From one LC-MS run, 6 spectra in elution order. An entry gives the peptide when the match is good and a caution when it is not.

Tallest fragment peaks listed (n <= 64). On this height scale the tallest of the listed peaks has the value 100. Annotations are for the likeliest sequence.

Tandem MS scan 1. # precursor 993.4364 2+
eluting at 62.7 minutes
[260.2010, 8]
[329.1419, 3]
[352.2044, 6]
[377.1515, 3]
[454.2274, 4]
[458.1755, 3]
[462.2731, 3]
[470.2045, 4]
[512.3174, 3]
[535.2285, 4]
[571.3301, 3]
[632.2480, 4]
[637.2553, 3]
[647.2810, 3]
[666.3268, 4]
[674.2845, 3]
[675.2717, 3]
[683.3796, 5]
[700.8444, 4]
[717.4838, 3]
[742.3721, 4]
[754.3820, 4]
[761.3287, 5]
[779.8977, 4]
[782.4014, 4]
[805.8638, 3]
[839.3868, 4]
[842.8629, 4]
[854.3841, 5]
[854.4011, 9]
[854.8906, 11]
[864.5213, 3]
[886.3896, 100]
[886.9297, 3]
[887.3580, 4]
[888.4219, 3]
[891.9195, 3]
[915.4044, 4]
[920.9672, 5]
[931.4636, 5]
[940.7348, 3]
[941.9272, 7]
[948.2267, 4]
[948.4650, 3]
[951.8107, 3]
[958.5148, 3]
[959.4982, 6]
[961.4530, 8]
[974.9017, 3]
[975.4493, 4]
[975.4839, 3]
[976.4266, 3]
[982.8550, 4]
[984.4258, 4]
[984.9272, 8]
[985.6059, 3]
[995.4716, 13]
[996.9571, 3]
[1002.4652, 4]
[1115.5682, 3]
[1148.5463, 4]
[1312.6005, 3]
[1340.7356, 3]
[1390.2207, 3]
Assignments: -
Ranked matches: unidentified

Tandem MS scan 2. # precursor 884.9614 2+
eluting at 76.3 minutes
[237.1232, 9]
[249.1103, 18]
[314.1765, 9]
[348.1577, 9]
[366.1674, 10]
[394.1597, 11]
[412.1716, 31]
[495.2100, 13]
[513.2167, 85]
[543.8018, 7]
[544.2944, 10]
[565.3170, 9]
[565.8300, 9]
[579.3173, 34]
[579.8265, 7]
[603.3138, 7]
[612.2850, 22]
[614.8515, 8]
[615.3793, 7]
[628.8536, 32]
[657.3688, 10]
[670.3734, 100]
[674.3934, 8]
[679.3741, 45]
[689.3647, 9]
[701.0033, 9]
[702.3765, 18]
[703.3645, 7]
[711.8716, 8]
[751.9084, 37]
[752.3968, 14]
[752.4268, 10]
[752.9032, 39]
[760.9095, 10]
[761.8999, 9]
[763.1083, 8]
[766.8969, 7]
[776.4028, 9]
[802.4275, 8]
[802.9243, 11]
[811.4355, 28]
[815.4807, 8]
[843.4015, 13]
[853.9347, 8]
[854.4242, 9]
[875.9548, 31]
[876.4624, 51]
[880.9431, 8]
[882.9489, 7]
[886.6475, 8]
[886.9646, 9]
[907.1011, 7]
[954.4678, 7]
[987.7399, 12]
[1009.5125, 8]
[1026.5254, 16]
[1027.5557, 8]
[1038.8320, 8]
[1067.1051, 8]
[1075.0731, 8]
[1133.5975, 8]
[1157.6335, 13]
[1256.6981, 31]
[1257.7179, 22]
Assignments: 249.1103 y2 | 348.1577 int. TYT-H2O | 366.1674 int. TYT | 394.1597 y3-H2O | 412.1716 y3 | 495.2100 y4-H2O | 513.2167 y4 | 543.8018 b9++ | 579.3173 b10++ | 603.3138 b5 | 612.2850 y5 | 628.8536 b11++ | 670.3734 b12-H2O++ | 679.3741 b12++ | 702.3765 b6 | 751.9084 b13-H2O++ | 752.3968 b13-NH3++ | 760.9095 b13++ | 761.8999 y13++ | 802.4275 b14-H2O++ | 802.9243 b14-NH3++ | 811.4355 b14++ | 815.4807 b7 | 875.9548 precursor-H2O++ | 876.4624 precursor-NH3++ | 954.4678 y8 | 1157.6335 b10 | 1256.6981 b11
Ranked matches: {"VFLENVIRDAVTYTE": 0.50, "VFLENVLRDAVTYTE": 0.50}
I/L variants: identical fragment masses.

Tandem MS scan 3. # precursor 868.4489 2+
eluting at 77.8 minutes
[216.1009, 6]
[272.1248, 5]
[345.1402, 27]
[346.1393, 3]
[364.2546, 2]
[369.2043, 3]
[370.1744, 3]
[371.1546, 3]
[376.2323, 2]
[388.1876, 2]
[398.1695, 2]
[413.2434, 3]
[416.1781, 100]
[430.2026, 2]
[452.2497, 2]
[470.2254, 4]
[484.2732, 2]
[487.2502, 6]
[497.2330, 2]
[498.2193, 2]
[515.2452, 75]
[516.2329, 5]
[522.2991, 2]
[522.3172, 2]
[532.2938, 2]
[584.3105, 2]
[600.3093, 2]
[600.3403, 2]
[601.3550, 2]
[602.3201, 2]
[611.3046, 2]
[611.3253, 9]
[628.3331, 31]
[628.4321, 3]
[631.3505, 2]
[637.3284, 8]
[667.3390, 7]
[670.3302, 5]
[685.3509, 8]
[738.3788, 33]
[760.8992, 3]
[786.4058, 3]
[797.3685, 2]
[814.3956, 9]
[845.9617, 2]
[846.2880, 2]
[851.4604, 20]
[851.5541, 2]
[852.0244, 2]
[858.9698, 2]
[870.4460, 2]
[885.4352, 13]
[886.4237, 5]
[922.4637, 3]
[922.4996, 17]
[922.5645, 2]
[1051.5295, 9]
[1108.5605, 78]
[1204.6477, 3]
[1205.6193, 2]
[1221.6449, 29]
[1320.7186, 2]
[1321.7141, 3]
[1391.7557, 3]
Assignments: 216.1009 b2 | 272.1248 int. AEA | 345.1402 b3 | 398.1695 b4-H2O | 416.1781 b4 | 487.2502 a5 | 497.2330 b5-H2O | 515.2452 b5 | 522.2991 y4 | 602.3201 y11-H2O++ | 611.3253 y11++ | 628.3331 b6 | 637.3284 y5 | 667.3390 b7-H2O | 685.3509 b7 | 738.3788 y6 | 760.8992 y14++ | 814.3956 b8 | 851.4604 y7 | 885.4352 b9 | 922.4996 y8 | 1051.5295 y9 | 1108.5605 y10 | 1221.6449 y11 | 1320.7186 y12 | 1321.7141 y12 isotope | 1391.7557 y13
Ranked matches: {"(+57.02)-SAEAVLGEALTDFSLR": 0.70}

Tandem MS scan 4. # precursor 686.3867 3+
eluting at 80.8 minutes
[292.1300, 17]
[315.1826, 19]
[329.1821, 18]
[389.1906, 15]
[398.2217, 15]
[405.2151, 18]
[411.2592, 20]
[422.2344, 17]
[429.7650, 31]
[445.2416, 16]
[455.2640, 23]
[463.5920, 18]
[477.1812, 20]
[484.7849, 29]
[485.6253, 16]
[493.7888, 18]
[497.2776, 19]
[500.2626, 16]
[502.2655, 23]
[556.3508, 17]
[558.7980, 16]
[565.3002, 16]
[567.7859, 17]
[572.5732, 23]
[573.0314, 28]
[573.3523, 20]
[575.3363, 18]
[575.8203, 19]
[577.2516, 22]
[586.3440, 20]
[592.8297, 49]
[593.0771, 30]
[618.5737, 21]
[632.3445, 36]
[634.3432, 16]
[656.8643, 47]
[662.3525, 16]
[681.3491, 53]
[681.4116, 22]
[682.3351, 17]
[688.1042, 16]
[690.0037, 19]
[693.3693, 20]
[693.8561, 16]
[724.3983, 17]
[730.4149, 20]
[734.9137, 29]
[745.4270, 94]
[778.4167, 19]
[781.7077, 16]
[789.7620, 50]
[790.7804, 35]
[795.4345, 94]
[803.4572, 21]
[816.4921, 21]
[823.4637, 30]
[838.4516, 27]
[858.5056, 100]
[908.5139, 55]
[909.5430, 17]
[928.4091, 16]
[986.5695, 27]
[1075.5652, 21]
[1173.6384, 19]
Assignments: 329.1821 int. TLN | 405.2151 int. IYQ | 429.7650 y7++ | 493.7888 y8++ | 497.2776 b5 | 502.2655 int. QIIM(+15.99) | 632.3445 y5 | 745.4270 y6 | 778.4167 b8-NH3 | 795.4345 b8 | 858.5056 y7 | 908.5139 b9 | 986.5695 y8
Ranked matches: {"PATLNGQLIYQIIM(+15.99)QLPK": 0.85}
Elemental formula: C94H157N23O26S
Protein match: Cadherin-17 (CDH17, A6H7H6)

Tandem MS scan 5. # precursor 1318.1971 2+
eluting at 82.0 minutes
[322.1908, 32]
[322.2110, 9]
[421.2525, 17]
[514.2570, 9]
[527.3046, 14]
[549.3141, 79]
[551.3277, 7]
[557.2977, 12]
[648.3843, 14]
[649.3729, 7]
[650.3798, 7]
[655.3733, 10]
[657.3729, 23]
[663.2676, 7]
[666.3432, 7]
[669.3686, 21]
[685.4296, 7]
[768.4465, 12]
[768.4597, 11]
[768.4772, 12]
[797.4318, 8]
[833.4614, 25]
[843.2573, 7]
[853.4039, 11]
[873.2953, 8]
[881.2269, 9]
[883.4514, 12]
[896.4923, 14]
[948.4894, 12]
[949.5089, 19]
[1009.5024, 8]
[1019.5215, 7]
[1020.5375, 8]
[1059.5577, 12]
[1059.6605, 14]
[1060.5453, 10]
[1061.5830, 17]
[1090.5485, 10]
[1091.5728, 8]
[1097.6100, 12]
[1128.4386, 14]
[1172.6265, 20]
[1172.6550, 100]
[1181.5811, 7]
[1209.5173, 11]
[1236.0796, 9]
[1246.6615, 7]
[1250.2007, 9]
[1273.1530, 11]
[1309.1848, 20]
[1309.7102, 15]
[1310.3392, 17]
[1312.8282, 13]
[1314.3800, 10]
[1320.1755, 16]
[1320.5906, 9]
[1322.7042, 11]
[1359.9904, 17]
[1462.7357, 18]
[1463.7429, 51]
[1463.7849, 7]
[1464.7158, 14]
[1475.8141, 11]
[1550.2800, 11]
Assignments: 322.1908 y2 | 421.2525 y3 | 549.3141 y4 | 648.3843 y5 | 655.3733 b6 | 768.4465 b7 | 833.4614 y7 | 896.4923 b8 | 948.4894 y8 | 1019.5215 y9 | 1059.5577 b9 | 1090.5485 y10 | 1172.6550 b10 | 1309.1848 precursor-NH3++ | 1462.7357 y13 | 1463.7429 y13 isotope
Ranked matches: {"VLVDDILQYLPFQAADGQVQVFR at M+1": 0.55, "VLVDDILQYLPFQ(+0.98)AADGQVQVFR": 0.30}
The extra dalton could be deamidation or an isotope peak.
Protein match: Fc gamma binding protein (FCGBP, A0AAA9SGY6)

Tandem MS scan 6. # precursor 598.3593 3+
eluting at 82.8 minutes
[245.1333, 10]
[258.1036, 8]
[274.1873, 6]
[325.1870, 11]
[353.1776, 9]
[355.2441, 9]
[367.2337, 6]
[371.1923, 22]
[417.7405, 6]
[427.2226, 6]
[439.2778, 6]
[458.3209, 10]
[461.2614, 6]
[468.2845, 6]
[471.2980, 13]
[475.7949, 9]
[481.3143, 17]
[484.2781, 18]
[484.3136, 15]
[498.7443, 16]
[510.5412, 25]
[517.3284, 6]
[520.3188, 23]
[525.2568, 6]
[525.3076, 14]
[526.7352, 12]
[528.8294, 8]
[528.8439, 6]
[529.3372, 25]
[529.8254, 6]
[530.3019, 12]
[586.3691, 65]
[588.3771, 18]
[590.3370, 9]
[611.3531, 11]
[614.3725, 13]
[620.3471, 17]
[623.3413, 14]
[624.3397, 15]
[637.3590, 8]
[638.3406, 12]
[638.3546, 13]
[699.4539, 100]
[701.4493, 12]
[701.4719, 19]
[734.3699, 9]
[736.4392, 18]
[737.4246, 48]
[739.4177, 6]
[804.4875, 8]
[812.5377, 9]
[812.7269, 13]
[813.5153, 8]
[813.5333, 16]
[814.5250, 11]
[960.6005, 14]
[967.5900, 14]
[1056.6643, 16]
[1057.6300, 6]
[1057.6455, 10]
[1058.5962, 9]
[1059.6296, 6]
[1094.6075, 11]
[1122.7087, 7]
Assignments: 258.1036 b2 | 274.1873 y2 | 353.1776 b3-H2O | 367.2337 int. IPGV | 371.1923 b3 | 471.2980 int. PFLL | 484.2781 b4 | 520.3188 y9-NH3++ | 528.8294 y9++ | 586.3691 y5 | 611.3531 int. PGVPFL | 620.3471 b6-H2O | 638.3546 b6 | 699.4539 y6 | 737.4246 b7 | 812.5377 y7 | 1056.6643 y9 | 1094.6075 b10
Ranked matches: {"Q(+0.98)QLIPGVPFLLQALVR": 0.80, "QQ(+0.98)LIPGVPFLLQALVR": 0.20}
Localization is not certain.

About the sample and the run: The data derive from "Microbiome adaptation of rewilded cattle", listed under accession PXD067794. The sample was sourced from Bos taurus. Sample conditions: material: feces; setting: rewilded free-ranging herd, forest and coastal foraging; extract: microbial cell protein, in-gel tryptic digest. The enzyme used for digestion was trypsin. MS instrument: timsTOF Pro.